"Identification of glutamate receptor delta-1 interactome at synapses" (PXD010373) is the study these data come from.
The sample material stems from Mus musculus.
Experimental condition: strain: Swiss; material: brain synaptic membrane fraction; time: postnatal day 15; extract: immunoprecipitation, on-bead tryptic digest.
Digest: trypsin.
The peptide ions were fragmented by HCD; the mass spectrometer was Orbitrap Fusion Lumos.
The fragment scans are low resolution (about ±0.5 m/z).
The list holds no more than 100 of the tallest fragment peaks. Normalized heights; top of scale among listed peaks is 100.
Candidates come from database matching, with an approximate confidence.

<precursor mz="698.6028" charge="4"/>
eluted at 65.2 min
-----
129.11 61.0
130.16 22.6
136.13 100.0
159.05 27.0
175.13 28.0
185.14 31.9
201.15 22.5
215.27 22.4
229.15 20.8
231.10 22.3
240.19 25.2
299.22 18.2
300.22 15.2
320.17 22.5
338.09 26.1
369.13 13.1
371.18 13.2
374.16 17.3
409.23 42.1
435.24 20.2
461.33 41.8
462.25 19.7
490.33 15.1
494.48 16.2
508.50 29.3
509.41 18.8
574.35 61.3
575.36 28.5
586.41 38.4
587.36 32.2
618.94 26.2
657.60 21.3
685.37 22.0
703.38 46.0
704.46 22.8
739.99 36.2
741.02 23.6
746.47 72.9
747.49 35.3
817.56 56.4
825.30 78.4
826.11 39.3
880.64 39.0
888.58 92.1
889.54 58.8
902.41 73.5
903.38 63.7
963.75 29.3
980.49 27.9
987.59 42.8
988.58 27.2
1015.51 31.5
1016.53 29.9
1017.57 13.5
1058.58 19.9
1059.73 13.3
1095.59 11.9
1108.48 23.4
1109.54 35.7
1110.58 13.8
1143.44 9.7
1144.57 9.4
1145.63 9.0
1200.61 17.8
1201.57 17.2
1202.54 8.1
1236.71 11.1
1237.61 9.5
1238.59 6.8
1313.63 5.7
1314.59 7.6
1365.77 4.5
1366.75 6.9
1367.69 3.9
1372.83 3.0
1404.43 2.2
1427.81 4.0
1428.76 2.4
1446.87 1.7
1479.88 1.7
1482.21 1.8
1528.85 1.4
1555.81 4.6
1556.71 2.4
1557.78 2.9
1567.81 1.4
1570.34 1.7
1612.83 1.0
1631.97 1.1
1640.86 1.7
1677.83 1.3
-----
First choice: DDTGRVEELQGLLEKQNYELSQAR [very strong]
Mods: none
Molecular formula: C117H191N35O44
Share of listed intensity explained: 42%
Bond coverage: 16 of 23
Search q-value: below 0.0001
Protein: Liprin-alpha 4 (Ppfia4, B8QI36)
Protein's organism: Mus musculus
Annotated peaks:
ion	m/z
immonium Y	136.13
y14^2	825.30
b8	902.41
y5	574.35
y6	703.38
y4	461.33
y12^2	739.99
b19^2	1109.54
b9	1015.51
b9^2	508.50
b17^2	963.75
y5 M+1	575.36
y1	175.13
y8	980.49
y10^2	618.94
y9	1108.48
y6 M+1	704.46
b2	231.10
y6-H2O	685.37
b12^2	657.60
y2-NH3	229.15
b11	1200.61
y3	374.16
b4-H2O	371.18
y10	1236.71
b10	1143.44
y10 M+1	1237.61
b12	1313.63
b14	1555.81
y11	1365.77
b14 M+1	1556.71